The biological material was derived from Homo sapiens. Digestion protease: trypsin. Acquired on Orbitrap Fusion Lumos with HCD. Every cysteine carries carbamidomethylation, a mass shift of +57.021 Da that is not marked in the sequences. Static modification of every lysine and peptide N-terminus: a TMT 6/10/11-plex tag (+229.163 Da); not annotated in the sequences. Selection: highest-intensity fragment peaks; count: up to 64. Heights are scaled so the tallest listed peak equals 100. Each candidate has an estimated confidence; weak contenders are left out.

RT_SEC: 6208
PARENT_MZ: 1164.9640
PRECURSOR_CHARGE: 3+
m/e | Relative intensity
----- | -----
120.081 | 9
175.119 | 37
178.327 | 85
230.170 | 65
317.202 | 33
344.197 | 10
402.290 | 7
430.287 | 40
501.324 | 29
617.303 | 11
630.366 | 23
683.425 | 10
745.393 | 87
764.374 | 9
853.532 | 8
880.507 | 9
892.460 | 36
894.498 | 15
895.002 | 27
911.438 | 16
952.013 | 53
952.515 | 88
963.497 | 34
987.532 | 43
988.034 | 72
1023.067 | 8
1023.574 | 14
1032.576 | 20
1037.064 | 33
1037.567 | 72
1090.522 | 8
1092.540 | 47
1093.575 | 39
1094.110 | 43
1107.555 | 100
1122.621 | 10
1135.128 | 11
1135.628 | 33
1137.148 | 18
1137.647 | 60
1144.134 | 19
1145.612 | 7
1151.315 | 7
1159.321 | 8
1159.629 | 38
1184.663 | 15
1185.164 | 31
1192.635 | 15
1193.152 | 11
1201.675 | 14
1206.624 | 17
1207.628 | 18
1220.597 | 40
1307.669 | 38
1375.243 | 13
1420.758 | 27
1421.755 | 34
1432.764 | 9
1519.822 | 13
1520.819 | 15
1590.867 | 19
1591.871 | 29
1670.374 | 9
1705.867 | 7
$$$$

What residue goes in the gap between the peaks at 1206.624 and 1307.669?
A gap of 101.045 fits threonine (T), residue mass 101.048.

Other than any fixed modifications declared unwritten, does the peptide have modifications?
No modification to report.

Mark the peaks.
1107.56 → y9
952.52 → b13^2+ M+1
745.39 → b5
988.03 → b14^2+ M+1
1037.57 → b15^2+ M+1
230.17 → whole tag
952.01 → b13^2+
1092.54 → b8
987.53 → b14^2+
430.29 → b2
1220.60 → b9
1307.67 → y11
175.12 → y1
892.46 → b6
1421.76 → y12 M+1
963.50 → b7
1135.63 → b17-NH3^2+
1037.06 → b15^2+
317.20 → b1
1185.16 → b18-NH3^2+
501.32 → b3
1591.87 → y14 M+1
895.00 → b12^2+ M+1
1420.76 → y12
630.37 → b4
1590.87 → y14
1144.13 → b17^2+
1137.15 → y18^2+
1207.63 → y10 M+1
1206.62 → y10
911.44 → y7
894.50 → b12^2+
1520.82 → y13 M+1
1184.66 → b18-H2O^2+
1023.57 → y16-NH3^2+
1519.82 → y13
1135.13 → b17-H2O^2+
617.30 → y5
344.20 → internal-PVF
683.43 → internal-PIKD
120.08 → immonium F
764.37 → y6
1023.07 → y16-H2O^2+
853.53 → internal-PIKDAV
1090.52 → y9-NH3
402.29 → a2

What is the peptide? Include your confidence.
{"SLAEDFAEQPIKDAVITVPVFFNQAER": "high, 99%"}

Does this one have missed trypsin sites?
Count: 1. Location: after K12.

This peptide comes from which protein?
Hypoxia up-regulated protein 1 (HYOU1, Q9Y4L1), residues 159 to 185.

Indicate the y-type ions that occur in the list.
y1, y5, y6, y7, y9, y10, y11, y12, y13, y14 and y18.

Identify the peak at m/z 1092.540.
Identity of m/z 1092.540: b8 - the first 8 residues (SLAEDFAE), charge 1+.